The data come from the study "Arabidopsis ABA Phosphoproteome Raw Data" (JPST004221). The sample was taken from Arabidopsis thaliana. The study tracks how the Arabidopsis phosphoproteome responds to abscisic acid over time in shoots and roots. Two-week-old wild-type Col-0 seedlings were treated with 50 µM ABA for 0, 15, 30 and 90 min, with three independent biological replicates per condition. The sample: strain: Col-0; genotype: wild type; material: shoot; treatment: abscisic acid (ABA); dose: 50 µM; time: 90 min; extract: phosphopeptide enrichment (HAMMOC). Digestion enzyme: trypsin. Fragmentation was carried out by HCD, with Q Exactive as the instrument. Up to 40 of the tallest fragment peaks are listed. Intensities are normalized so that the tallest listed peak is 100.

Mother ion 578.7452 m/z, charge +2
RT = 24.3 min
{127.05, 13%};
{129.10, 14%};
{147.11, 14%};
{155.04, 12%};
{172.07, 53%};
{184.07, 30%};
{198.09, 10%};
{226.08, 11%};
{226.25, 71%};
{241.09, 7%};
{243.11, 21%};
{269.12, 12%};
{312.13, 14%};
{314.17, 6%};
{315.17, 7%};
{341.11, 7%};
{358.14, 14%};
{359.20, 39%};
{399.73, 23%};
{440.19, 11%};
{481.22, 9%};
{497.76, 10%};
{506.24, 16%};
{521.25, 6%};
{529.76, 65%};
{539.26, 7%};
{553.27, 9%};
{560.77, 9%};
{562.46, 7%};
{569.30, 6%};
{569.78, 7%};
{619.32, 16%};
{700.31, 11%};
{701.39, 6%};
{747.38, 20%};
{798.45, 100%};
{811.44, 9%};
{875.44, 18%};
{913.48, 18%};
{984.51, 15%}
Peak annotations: y3 +PSR at 359.20, y4 +M(ox) at 506.24, y5 +L at 619.32, y6 +Q at 747.38, y8 +GA at 875.44, y8-CH4SO at 811.44, b2-H3PO4 at 127.05, b3-H3PO4 at 184.07, b4-H3PO4 at 241.09, b5-H3PO4 at 312.13, b6-H3PO4 at 440.19, b7-H3PO4 at 553.27, b8-H3PO4 at 700.31, p-H3PO4(2+) at 529.76
Call: S(ph)GGGAQLM(ox)PSR (prob. 0.99)
Precursor mass error: +1.3 ppm
Explained intensity: 37%
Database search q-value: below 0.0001
Residues whose order the peaks leave open: S1-G3, G4-A5, P9-R11
Looks chimeric with: GNADPNNNVLK (2+), giving y1 at 147.11, b2 at 172.07, b3 at 243.11, b4 at 358.14, y6 at 701.39, y7 at 798.45, y8 at 913.48, y9 at 984.51